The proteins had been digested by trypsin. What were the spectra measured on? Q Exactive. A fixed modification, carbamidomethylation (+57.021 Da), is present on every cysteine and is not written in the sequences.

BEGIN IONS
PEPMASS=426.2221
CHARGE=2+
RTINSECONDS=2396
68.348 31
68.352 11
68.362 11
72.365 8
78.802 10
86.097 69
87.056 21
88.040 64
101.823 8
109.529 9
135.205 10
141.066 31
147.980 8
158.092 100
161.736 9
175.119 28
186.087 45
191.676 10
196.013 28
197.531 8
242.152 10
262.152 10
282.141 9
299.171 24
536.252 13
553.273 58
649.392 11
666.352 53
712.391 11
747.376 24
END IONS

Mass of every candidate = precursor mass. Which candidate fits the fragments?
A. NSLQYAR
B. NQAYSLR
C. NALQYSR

NALQYSR, labeled C.

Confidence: very likely, 90%
Fragment ions:
175.119  y1
262.152  y2
553.273  y4
666.352  y5
186.087  b2
299.171  b3
282.141  b3-NH3
87.056  a1
158.092  a2
242.152  LQ internal
86.097  Imm-L/I